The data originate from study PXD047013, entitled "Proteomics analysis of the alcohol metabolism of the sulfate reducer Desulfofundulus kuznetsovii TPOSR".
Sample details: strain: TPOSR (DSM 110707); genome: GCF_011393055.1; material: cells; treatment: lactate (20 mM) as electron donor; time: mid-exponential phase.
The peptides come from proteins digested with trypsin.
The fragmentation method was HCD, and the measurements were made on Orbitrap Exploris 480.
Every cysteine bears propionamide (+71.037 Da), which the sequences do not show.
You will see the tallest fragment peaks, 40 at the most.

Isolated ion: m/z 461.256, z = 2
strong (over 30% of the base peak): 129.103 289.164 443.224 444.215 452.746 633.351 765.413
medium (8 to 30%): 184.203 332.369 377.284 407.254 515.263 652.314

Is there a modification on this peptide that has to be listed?
No reportable modification.

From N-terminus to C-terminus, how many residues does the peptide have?
The peptide has 7 residues.

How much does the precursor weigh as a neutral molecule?
920.497 Da [(m/z − 1.00728) × 2].

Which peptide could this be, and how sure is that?
#1 RLHPENR, probability 0.99

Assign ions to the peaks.
y2 289.164; y4 515.263; y5 652.314; y6 765.413; b3 407.254; b5 633.351; precursor-NH3 2+ 452.746

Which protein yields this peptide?
Cyclic dehypoxanthine futalosine synthase (mqnC, A0A6N7IPU8, Desulfofundulus thermobenzoicus), residues 44 to 50 (other genes whose proteins hold it: 1).

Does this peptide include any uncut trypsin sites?
1 missed: after R1.

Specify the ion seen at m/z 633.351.
The ion b5 accounts for m/z 633.351: the first 5 residues (RLHPE), charge 1+.